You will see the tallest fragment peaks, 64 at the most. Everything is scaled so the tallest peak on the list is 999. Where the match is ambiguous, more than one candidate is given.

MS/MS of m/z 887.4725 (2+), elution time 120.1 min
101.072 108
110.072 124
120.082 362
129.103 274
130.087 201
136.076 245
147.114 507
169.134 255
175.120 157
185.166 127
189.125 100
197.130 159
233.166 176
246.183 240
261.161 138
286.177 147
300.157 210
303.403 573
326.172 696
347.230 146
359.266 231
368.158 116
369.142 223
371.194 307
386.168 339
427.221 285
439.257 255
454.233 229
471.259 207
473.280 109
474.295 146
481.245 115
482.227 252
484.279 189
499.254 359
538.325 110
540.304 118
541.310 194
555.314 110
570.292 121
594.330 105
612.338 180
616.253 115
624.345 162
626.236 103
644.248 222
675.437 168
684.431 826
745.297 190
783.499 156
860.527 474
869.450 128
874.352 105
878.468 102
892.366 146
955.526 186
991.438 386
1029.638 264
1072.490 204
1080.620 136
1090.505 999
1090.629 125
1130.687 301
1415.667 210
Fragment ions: 147.114 is y1 +K | 246.183 is y2 +V | 359.266 is y3 +L | 474.295 is y4 +D | 684.431 is y6 +PL | 783.499 is y7 +V | 1029.638 is y9 +FV | 1130.687 is y10 +T | 644.248 is b6 | 745.297 is b7 +T | 892.366 is b8 +F | 991.438 is b9 +V | 1090.505 is b10 +V | 1415.667 is b13 +PLD | 129.103 is y1-H2O | 130.087 is y1-NH3 | 626.236 is b6-H2O | 874.352 is b8-H2O | 1072.490 is b10-H2O | 616.253 is a6 | 878.468 is p-H2O 2+ | 169.134 is VP-CO internal | 197.130 is VP internal | 326.172 is PLD internal | 439.257 is PLDL internal | 538.325 is PLDLV internal | 110.072 is imm H | 120.082 is imm F
Interpretation: SC[+57.0215]GTTHTFVVPLDLVK
Probability: 99%
Alternative assignments: none
Modified residues: carbamidomethylation on C2; Theoretical neutral mass: 1772.9131 Da; Precursor error: +9.8 ppm; Intensity explained: 53%; Bond coverage: 9 of 15; Source protein: Phosphate carrier protein, mitochondrial (Mpcp2, Q9XZE4); Protein's organism: Drosophila melanogaster; Peptide ends: one end was not made by the enzyme; Residues whose order the peaks leave open: S1-H6, P11-L12

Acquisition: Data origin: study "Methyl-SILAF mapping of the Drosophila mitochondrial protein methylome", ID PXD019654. The sample was sourced from Drosophila melanogaster. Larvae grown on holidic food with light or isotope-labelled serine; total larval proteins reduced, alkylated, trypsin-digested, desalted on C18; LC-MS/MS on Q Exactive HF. Enzymatic digestion was performed using trypsin. Acquired with HCD fragmentation.